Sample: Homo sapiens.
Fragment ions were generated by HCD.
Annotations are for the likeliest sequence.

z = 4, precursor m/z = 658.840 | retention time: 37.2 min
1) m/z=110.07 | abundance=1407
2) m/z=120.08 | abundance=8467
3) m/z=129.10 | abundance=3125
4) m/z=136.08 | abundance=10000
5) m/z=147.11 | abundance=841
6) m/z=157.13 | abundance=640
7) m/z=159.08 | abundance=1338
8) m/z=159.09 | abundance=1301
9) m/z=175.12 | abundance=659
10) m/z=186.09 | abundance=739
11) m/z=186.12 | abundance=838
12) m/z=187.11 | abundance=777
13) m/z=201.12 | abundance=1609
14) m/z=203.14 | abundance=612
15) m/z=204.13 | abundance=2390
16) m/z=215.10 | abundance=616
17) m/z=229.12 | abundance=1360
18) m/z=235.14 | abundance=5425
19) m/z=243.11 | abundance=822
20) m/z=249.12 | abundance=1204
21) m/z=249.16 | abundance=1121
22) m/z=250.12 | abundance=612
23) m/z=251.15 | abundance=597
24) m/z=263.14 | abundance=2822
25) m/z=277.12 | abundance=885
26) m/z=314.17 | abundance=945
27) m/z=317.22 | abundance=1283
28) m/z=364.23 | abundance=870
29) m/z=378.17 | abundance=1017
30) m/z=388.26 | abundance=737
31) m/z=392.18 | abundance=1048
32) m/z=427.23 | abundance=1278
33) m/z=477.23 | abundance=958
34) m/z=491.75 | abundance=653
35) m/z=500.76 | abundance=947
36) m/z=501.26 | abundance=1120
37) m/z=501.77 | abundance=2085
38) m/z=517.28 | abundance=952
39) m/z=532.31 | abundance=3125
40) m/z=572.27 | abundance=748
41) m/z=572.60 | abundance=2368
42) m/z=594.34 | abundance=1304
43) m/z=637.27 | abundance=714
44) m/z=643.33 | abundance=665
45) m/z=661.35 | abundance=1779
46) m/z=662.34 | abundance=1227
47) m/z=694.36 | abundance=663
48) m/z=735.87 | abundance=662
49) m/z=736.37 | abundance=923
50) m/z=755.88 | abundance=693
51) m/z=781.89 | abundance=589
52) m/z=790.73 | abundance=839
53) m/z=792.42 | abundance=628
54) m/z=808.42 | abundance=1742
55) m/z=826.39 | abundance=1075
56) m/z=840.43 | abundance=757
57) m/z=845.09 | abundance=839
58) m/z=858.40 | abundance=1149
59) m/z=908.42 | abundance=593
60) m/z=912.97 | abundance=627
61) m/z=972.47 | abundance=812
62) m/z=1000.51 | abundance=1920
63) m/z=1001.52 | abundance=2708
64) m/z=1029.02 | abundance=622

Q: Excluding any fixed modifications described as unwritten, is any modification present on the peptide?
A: Negative.

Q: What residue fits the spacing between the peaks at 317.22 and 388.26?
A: Taking the difference yields 71.04, in agreement with alanine (A), residue mass 71.04.

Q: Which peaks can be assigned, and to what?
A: 147.11 = y(1) | 204.13 = y(2) | 317.22 = y(3) | 388.26 = y(4) | 532.31 = y(6) | 661.35 = y(7) | 808.42 = y(8) | 908.42 = y(17)^2 | 972.47 = y(18)^2 | 1029.02 = y(19)^2 | 790.73 = y(22)^3 | 845.09 = y(23)^3 | 263.14 = b(2) | 477.23 = b(4) | 755.88 = b(13)^2 | 129.10 = y(1)-H2O | 186.12 = y(2)-H2O | 187.11 = y(2)-NH3 | 501.26 = b(9)-H2O^2 | 235.14 = a(2) | 159.08 = int. SA | 215.10 = int. VD | 249.12 = int. FE-CO | 277.12 = int. FE | 314.17 = int. VDV | 378.17 = int. YVD | 120.08 = immonium F | 136.08 = immonium Y

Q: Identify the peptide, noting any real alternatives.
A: VYVDVLKDSGRDYVSQFEGSALGK
Match probability: 99%

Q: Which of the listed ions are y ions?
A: y1, y2, y3, y4, y6, y7, y8, y17, y18, y19, y22 and y23.

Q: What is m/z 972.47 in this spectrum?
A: Ion: y(18)^2. m/z: 972.47. Corresponds to the last 18 residues (KDSGRDYVSQFEGSALGK), charge 2+.

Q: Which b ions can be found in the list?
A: b2, b4 and b13.